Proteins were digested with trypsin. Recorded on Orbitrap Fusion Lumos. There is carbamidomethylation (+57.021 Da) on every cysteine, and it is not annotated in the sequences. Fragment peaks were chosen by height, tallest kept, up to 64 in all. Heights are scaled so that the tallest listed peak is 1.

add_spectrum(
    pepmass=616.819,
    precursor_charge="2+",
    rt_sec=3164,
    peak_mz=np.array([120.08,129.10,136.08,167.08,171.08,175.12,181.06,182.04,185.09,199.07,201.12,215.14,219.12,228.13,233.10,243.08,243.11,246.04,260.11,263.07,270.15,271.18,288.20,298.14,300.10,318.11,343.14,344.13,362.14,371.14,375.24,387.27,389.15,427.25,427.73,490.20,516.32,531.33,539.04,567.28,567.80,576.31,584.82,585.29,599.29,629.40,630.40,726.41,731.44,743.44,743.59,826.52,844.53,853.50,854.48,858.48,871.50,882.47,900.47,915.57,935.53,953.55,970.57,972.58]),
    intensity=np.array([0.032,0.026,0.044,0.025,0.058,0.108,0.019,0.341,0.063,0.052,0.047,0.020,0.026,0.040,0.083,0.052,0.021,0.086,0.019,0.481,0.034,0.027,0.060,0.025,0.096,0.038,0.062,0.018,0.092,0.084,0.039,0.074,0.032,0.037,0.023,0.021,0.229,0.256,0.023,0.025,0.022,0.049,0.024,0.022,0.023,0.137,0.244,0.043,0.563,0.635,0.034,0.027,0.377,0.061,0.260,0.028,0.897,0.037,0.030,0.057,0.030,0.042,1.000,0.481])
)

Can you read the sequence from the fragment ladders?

Precursor: m/z 616.819; charge: 2+; neutral mass: 1231.623 Da.

y series, C-terminal end first, starting from the mass of water plus a proton (19.018):
y1 175.12: +156.10 = R
y2 288.20: +113.08 = L/I
y3 387.27: +99.07 = V
y4 516.32: +129.05 = E
y5 629.40: +113.08 = L/I
y6 743.44: +114.04 = N
y7 871.50: +128.06 = Q
y8 970.57: +99.07 = V
The gap from the last y ion to the whole peptide (MH+) is 262.06, which corresponds to a gap that could be D + M(+15.99)

b series from the N-terminal end, starting value H+ (1.007):
b2 263.07: +262.06 = a gap that could be D + M(+15.99), or M + M
b3 362.14: +99.07 = V
b4 490.20: +128.06 = Q

What the steps support is [262.06 Da]VQNLEVLR; they leave the rest open. Read L as L or I.

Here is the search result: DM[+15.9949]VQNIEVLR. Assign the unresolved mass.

DM[+15.9949] accounts for the 262.06 gap (calc. 262.062).
Total: 1231.623 Da calculated, 1231.623 Da from the precursor.

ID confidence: 99%
Interpreted peaks: {"175.12": "y1+", "199.07": "b2-CH4SO+", "228.13": "VQ internal", "243.11": "QN internal", "263.07": "b2+", "271.18": "y2-NH3+", "288.20": "y2+", "298.14": "b3-CH4SO+", "344.13": "b3-H2O+", "362.14": "b3+", "387.27": "y3+", "427.25": "y7-H2O++", "490.20": "b4+", "516.32": "y4+", "584.82": "precursor-CH4SO++", "629.40": "y5+", "726.41": "y6-NH3+", "743.44": "y6+", "853.50": "y7-H2O+", "854.48": "y7-NH3+", "871.50": "y7+", "953.55": "y8-NH3+", "970.57": "y8+"}